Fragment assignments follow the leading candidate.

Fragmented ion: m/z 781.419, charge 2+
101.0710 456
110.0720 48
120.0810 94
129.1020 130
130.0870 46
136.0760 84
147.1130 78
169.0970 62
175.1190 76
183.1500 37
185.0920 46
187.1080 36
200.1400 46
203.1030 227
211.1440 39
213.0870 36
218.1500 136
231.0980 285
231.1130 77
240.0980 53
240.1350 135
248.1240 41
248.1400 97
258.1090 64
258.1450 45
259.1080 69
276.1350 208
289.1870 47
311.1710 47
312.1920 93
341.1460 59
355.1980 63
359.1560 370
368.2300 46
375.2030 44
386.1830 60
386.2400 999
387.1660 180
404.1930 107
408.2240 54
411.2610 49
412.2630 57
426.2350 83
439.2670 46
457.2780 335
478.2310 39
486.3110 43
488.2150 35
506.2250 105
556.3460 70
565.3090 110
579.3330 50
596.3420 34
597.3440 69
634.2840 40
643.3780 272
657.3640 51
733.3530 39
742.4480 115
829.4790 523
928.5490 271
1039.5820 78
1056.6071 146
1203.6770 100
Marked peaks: {"y1 +K": 147.1130, "y2 +A": 218.1500, "y3 +A": 289.1870, "y4 +P": 386.2400, "y5 +A": 457.2780, "y6 +V": 556.3460, "y7 +S": 643.3780, "y8 +V": 742.4480, "y9 +S": 829.4790, "y10 +V": 928.5490, "y11 +Q": 1056.6071, "y12 +F": 1203.6770, "b2 +TE": 231.0980, "b3 +Q": 359.1560, "b4 +F": 506.2250, "b5 +Q": 634.2840, "b6 +V": 733.3530, "y1-H2O": 129.1020, "y1-NH3": 130.0870, "y2-H2O": 200.1400, "y4-H2O": 368.2300, "y11-NH3": 1039.5820, "y13-H2O^2": 657.3640, "b2-H2O": 213.0870, "b3-H2O": 341.1460, "b4-H2O": 488.2150, "a2": 203.1030, "a4": 478.2310, "int. AP": 169.0970, "int. VS": 187.1080, "int. EQ-H2O": 240.0980, "int. APA": 240.1350, "int. QF-CO": 248.1400, "int. EQ": 258.1090, "int. SVA": 258.1450, "int. QF": 276.1350, "int. APAA": 311.1710, "int. SVAP": 355.1980, "int. FQV": 375.2030, "int. QFQ": 404.1930, "imm(Q)": 101.0710, "imm(F)": 120.0810}
Ranked matches:
1. TEQFQVSVSVAPAAK (very strong)
Modified residues: none; Elemental formula: C69H112N18O23; Calculated mass: 1560.8148 Da; Share of listed intensity explained: 81%; Bond coverage: 13 of 14; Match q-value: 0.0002; Protein match: Inter-alpha-trypsin inhibitor heavy chain H4 (ITIH4, Q3T052); Protein positions: 126-140; Organism: Bos taurus

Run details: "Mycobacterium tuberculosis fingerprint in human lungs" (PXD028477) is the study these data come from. Species listed for the study: Homo sapiens and Mycobacterium tuberculosis H37Rv. Conditions of this sample: material: exhaled breath condensate; extract: total protein, trypsin digest. Digestion enzyme: trypsin. Instrument used: Q Exactive HF-X.